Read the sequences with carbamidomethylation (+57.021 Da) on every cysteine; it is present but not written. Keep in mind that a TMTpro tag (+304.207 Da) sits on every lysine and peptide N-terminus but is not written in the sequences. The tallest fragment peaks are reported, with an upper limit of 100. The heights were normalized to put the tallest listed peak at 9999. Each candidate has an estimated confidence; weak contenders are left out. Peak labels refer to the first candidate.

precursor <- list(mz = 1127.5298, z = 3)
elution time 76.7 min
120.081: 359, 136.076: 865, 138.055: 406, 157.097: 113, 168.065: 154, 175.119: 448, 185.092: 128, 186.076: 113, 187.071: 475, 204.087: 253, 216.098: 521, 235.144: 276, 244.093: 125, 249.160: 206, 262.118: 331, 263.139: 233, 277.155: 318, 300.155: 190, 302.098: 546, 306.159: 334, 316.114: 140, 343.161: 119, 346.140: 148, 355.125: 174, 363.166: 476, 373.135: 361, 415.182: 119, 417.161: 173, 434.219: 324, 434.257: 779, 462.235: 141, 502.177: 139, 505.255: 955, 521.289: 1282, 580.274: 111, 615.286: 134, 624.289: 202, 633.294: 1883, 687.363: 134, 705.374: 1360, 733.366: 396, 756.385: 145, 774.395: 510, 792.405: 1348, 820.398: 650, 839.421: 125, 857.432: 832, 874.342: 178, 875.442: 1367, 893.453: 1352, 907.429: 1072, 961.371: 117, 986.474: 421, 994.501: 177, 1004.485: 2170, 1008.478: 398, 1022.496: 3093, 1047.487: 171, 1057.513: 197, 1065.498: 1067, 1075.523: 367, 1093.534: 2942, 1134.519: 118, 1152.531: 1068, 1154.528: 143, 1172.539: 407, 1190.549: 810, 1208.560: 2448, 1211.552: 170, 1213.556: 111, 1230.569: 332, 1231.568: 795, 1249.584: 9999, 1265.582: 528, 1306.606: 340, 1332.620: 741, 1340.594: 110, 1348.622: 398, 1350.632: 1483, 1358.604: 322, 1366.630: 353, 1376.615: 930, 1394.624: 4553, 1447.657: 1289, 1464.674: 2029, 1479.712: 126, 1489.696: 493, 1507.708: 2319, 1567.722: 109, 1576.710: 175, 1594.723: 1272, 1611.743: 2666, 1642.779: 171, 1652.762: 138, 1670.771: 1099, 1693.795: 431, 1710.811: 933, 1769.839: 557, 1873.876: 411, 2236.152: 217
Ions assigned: 120.08 imm. F; 136.08 imm. Y; 157.10 internal SP-CO; 175.12 y1; 185.09 internal SP; 187.07 internal AD; 216.10 internal NT; 235.14 internal YV-CO; 244.09 internal ADG; 249.16 internal LY-CO; 262.12 internal FN; 263.14 internal YV; 277.16 internal LY; 300.16 internal GEL; 302.10 internal DGE; 306.16 y2; 316.11 internal EAD; 343.16 internal TPSG; 363.17 internal FNT; 373.14 internal EADG; 415.18 internal DGEL; 417.16 internal TEAD; 434.22 y3; 434.26 b1; 462.24 internal VFNT; 505.26 y4; 521.29 b2; 687.36 b4-H2O; 705.37 b4; 733.37 y6; 774.40 b5-H2O; 792.41 b5; 820.40 y7; 875.44 b6-H2O; 893.45 b6; 907.43 y8; 994.50 a7; 1004.49 b7-H2O; 1008.48 y9; 1022.50 b7; 1047.49 y10-H2O; 1065.50 y10; 1075.52 b8-H2O; 1093.53 b8; 1134.52 y11-H2O; 1152.53 y11; 1190.55 b9-H2O; 1208.56 b9; 1231.57 y12-H2O; 1249.58 y12; 1265.58 b10; 1332.62 y13-H2O; 1350.63 y13; 1366.63 a11; 1376.62 b11-H2O; 1394.62 b11; 1447.66 y14-NH3; 1464.67 y14; 1479.71 a12; 1489.70 b12-H2O; 1507.71 b12; 1594.72 y15-NH3; 1611.74 y15; 1642.78 a13; 1652.76 b13-H2O; 1670.77 b13; 1693.80 y16-NH3; 1710.81 y16; 1769.84 b14; 1873.88 y17
Interpretation: ESPSSTEADGELYVFNTPSGTSSVEAQMR (confidence 99%)
Calculated mass: 3379.5686 Da | Error: -0.3 ppm | Intensity explained: 89% | Bonds covered: 26 of 28 | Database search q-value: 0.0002 | Protein: GRB2-associated binding protein 1 (Gab1, A0ABK0M2Z7) | Position in protein: 300-328 | Protein's organism: Rattus norvegicus | Order not fixed by the main ion series: P3-S4, V24-E25

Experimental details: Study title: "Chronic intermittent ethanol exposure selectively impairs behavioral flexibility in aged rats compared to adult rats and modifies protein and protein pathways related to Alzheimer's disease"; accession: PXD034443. The sample is from Rattus norvegicus. Conditions of this sample: material: hippocampus; time: aged (70 weeks old at start); tmt mix: ethanol gavage and water gavage rats; fraction: 10. The proteins were cleaved with trypsin. The instrument in this experiment was Q Exactive HF.